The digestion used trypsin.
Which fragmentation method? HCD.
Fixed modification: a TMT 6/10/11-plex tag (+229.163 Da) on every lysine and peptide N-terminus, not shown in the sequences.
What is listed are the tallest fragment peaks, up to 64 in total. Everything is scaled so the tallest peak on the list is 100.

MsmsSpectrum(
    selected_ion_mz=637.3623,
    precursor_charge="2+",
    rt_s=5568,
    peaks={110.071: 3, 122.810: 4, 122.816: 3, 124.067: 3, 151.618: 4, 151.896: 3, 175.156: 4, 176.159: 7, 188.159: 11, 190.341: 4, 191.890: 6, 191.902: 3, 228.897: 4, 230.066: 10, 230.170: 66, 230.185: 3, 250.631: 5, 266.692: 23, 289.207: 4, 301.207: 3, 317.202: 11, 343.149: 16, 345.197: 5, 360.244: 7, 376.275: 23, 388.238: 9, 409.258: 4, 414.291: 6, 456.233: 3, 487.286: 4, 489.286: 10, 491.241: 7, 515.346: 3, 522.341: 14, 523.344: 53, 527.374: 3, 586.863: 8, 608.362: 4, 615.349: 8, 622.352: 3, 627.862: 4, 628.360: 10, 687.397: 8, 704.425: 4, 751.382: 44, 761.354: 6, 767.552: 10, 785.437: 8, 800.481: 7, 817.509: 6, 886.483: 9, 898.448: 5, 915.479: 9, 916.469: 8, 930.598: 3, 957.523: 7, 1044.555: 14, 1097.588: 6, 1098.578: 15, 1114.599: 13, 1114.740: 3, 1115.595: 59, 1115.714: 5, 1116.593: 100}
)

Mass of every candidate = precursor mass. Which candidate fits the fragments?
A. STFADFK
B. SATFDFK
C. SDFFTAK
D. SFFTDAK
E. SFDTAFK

Candidate B, SATFDFK. Ion matches (b and y): 6 for A, 10 for B, 4 for C, 4 for D and 6 for E.

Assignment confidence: 0.99
Assigned peaks:
cleaved tag: 230.170
y2: 523.344
b5: 751.382
y1: 376.275
b1: 317.202
b3: 489.286
prec-H2O++: 628.360
b2: 388.238
y5: 886.483
y4: 785.437
y6: 957.523
a2: 360.244
b6: 898.448
a1: 289.207